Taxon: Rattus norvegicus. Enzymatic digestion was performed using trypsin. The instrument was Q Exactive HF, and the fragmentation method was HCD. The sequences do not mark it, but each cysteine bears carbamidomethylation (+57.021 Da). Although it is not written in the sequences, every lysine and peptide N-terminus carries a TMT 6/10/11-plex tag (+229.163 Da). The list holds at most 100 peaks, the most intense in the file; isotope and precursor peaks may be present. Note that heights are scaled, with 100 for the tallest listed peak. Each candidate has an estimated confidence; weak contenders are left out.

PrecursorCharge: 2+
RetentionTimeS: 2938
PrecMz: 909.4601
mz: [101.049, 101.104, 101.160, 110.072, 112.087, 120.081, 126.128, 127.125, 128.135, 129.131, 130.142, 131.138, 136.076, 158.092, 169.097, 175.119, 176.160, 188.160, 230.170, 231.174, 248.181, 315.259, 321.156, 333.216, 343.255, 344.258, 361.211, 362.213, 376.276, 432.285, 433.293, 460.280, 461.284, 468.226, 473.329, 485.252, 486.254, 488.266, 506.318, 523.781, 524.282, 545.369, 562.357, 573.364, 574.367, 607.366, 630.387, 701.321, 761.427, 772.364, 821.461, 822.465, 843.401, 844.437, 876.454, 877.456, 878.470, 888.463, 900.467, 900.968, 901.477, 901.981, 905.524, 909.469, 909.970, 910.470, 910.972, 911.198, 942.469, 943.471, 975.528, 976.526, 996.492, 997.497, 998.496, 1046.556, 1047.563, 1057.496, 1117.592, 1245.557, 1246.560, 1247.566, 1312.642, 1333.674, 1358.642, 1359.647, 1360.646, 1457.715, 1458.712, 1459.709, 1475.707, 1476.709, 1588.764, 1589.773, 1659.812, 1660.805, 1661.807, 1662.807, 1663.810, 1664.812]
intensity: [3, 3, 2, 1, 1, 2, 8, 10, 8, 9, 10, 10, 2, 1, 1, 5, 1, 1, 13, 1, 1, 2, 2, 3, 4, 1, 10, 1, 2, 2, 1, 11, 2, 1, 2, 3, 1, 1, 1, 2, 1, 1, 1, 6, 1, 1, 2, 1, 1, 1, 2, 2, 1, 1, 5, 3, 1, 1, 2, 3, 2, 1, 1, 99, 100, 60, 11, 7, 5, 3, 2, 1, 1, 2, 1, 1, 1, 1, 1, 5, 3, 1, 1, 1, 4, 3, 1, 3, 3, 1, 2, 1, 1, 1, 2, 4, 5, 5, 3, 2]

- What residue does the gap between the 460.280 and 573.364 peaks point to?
  A gap of 113.084 fits leucine or isoleucine (L/I), residue mass 113.084.

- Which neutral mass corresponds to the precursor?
  1816.906 Da, which is the difference m/z − 1.00728 multiplied by 2.

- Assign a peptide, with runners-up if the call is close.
  MVIGMDVAASEFYR
Match probability: 0.99
Competing matches: nothing close

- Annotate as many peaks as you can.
  230.170 is tag ion | 460.280 is b2 | 361.211 is b1 | 130.142 is tag reporter | 131.138 is tag reporter | 127.125 is tag reporter | 129.131 is tag reporter | 126.128 is tag reporter | 128.135 is tag reporter | 573.364 is b3 | 876.454 is b6 | 175.119 is y1 | 942.469 is y8 | 1245.557 is y11 | 1358.642 is y12 | 333.216 is a1 | 1246.560 is y11 isotope | 1359.647 is y12 isotope | 943.471 is y8 isotope | 1457.715 is y13 | 1458.712 is y13 isotope | 877.456 is b6 isotope | 485.252 is y3 | 120.081 is immonium F | 461.284 is b2 isotope | 630.387 is b4 | 432.285 is a2 | 975.528 is b7 | 136.076 is immonium Y | 321.156 is y2-NH3 | 1360.646 is y12 2nd isotope | 843.401 is y7 | 574.367 is b3 isotope | 1057.496 is y9 | 362.213 is b1 isotope | 1247.566 is y11 2nd isotope | 231.174 is tag ion isotope | 1046.556 is b8 | 761.427 is b5 | 468.226 is y3-NH3 | 1459.709 is y13 2nd isotope | 158.092 is y1-NH3 | 1117.592 is b9 | 772.364 is y6 | 976.526 is b7 isotope | 1047.563 is b8 isotope | 112.087 is immonium R-NH3 | 433.293 is a2 isotope | 486.254 is y3 isotope | 1333.674 is b11 | 545.369 is a3 | 701.321 is y5

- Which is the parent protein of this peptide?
  Gamma-enolase (Eno2, P07323), residues 240 to 253.

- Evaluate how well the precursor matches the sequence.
  The calculated m/z comes out at 909.4600, for an error of +0.1 ppm.

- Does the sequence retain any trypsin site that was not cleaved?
  Count: 0.

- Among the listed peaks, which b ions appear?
  b1, b2, b3, b4, b5, b6, b7, b8, b9 and b11.